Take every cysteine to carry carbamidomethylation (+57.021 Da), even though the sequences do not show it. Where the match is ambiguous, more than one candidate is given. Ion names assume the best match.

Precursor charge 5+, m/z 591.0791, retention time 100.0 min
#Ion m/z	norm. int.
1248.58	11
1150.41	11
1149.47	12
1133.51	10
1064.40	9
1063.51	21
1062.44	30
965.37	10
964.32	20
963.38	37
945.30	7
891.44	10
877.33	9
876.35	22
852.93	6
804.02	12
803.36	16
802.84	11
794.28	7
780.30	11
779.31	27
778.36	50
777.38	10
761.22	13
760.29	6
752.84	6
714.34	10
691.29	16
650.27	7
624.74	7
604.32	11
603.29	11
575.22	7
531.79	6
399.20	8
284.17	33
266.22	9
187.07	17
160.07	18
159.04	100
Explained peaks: 284.17 y2 +HK, 399.20 y3 +D, 691.29 y5 +YE, 778.36 y6 +S, 891.44 y7 +I, 1133.51 y9 +NQ, 752.84 y12++ +EKL, 803.36 y13++ +T, 852.93 y14++ +V, 187.07 b2 +VS, 876.35 b8, 1062.44 b10 +AD, 531.79 b10++, 1248.58 b11 +W, 624.74 b11++, 266.22 y2-H2O, 760.29 y6-H2O, 761.22 b7 or y6-NH3, 159.04 immonium W, 779.31 y6 isotope, 877.33 b8 isotope, 1063.51 b10 isotope
Potential peptides:
  VSDERSSDADWVTEKLNQISYEDHK | confident, 99%
Modified residues: none | Formula: C125H191N35O48 | Monoisotopic mass: 2950.3581 Da | Bonds covered: 12 of 24 | Observed mass: 2950.359 Da | Stretches of unproven order: V1-S2, D3-D8, A9-D10, E14-L16, N17-Q18, Y21-E22, H24-K25

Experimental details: The sample was taken from Mus musculus. Digested with trypsin. Fragment m/z values are accurate only to about 0.5.